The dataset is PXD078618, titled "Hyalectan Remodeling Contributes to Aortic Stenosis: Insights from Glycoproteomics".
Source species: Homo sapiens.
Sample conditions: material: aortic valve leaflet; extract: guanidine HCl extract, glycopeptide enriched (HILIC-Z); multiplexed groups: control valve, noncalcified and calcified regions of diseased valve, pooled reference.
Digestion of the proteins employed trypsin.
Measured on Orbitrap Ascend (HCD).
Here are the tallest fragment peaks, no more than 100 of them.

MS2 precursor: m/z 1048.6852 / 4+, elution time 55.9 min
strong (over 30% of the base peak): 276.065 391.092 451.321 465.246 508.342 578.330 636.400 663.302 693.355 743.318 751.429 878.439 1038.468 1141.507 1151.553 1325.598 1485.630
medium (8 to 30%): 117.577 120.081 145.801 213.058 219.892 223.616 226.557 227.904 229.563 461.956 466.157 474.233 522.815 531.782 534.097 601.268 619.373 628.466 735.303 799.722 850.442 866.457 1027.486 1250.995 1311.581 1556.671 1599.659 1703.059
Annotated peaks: 451.321 = y1, 508.342 = y2, 636.400 = y3, 751.429 = y4, 866.457 = y5, 1141.507 = y7, 1325.598 = y9, 663.302 = y9²⁺, 1485.630 = y10, 743.318 = y10²⁺, 1556.671 = y11, 465.246 = b1, 578.330 = b2, 693.355 = b3, 878.439 = b5, 1038.468 = b6, 1151.553 = b7, 1311.581 = b8, 619.373 = y3-NH3, 850.442 = a5, 276.065 = C[Carbamidomethyl]D internal, 391.092 = C[Carbamidomethyl]DD internal, 120.081 = Imm-F
Sequence: [TMTpro]-C[Carbamidomethyl]IDGQC[Carbamidomethyl]IC[Carbamidomethyl]DDGFTGEDC[Carbamidomethyl]SQLAC[Carbamidomethyl]PSDC[Carbamidomethyl]N[Deamidated]DQGK[TMTpro] (very high, 99%)
Chemical formula: C153[13C]14H261N43[15N]4O66S6; Theoretical neutral mass: 4190.7187 Da; Explained intensity: 70%; Bond coverage: 16 of 30; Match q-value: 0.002; Taxon: Homo sapiens; Stretches of unproven order: G4-Q5, D9-L20, P23-S24, D25-C26